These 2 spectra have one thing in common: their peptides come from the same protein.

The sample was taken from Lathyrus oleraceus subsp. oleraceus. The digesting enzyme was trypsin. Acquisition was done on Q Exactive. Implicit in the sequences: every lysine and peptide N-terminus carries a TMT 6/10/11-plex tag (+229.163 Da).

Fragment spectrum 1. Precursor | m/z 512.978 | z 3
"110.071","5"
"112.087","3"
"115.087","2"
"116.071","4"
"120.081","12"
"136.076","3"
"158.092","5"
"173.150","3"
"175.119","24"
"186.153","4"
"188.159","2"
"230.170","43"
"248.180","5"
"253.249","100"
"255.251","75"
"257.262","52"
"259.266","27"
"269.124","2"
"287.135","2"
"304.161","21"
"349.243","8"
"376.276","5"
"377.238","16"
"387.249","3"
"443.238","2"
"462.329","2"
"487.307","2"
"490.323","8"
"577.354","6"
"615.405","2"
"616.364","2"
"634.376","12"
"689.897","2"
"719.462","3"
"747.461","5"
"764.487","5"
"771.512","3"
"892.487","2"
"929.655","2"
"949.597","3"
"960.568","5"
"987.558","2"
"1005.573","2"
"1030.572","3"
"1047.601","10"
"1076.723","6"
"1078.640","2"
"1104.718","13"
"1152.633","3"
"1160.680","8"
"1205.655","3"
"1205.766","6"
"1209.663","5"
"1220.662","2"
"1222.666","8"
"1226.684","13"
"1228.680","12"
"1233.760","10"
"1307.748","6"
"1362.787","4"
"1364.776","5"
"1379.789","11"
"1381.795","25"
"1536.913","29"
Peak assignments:
175.119	y1 +R
304.161	y2 +E
960.568	y6
1047.601	y7 +S
1160.680	y8 +L
377.238	b1 +F
490.323	b2 +L
577.354	b3 +S
634.376	b4 +G
747.461	b5 +L
1104.718	b6 +K
1233.760	b7 +E
158.092	y1-17
287.135	y2-17
1030.572	y7-17
616.364	b4-18
349.243	a1
462.329	a2
719.462	a5
1076.723	a6
1205.766	a7
1536.913	parent
615.405	int. SGLK
112.087	immonium R-17
120.081	immonium F
230.170	whole tag
Best match: FLSGLKEER, 99%

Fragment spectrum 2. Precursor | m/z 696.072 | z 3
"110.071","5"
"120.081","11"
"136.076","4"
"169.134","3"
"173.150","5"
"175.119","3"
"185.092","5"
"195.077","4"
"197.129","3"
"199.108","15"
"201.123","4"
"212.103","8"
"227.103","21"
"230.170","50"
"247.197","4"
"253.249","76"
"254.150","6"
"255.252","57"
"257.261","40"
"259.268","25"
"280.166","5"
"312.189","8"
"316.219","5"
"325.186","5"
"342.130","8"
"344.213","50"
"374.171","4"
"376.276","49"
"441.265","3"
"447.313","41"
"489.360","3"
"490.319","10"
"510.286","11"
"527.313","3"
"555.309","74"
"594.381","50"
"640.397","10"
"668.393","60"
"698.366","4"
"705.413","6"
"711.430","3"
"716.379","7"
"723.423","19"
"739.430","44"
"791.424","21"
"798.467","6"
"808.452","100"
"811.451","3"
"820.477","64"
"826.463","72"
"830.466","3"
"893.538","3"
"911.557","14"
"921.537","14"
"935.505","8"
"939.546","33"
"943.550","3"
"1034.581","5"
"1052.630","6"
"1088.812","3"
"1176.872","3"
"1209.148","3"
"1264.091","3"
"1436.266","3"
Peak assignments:
376.276	y1 +K
447.313	y2 +A
594.381	y3 +F
723.423	y4 +E
820.477	y5 +P
935.505	y6 +D
1034.581	y7 +V
344.213	b1 +N
441.265	b2 +P
555.309	b3 +N
668.393	b4 +L
739.430	b5 +A
826.463	b6 +S
939.546	b7 +L
1052.630	b8 +I
705.413	y4-18
808.452	b6-18
921.537	b7-18
316.219	a1
527.313	a3
640.397	a4
711.430	a5
798.467	a6
911.557	a7
199.108	int. PE-28
201.123	int. SL
212.103	int. PN
227.103	int. PE
325.186	int. PNL
342.130	int. DPE
374.171	int. PEF
120.081	immonium F
230.170	whole tag
Best match: NPNLASLIVDPEFAK, 99%

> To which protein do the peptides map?
6-phosphogluconate dehydrogenase, decarboxylating (KIW84_070766, A0A9D4VGJ8, Pisum sativum).

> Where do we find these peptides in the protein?
FLSGLKEER (294-302), NPNLASLIVDPEFAK (394-408).

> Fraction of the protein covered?
Out of 492 residues, 24; that is 5%.